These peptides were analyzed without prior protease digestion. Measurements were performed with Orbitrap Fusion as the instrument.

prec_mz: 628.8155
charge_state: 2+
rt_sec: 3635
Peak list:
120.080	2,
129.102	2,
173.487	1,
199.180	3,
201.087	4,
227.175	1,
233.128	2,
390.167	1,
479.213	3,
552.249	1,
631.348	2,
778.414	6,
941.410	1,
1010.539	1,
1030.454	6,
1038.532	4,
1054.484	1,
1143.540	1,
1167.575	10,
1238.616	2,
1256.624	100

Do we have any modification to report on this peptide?
Reportable modification: yes; oxidation on M5.

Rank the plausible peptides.
ILKEM[Oxidation]FPYEA
Probability correct: 99%
Alternatives: none close

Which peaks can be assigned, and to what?
immonium F 120.080
a2+ 199.180
y2-H2O+ 201.087
b2+ 227.175
internal-PYE 390.167
y4+ 479.213
internal-KEM[Oxidation]F 552.249
b5+ 631.348
b6+ 778.414
a8+ 1010.539
y8+ 1030.454
b8+ 1038.532
y9+ 1143.540
b9+ 1167.575
parent+ 1256.624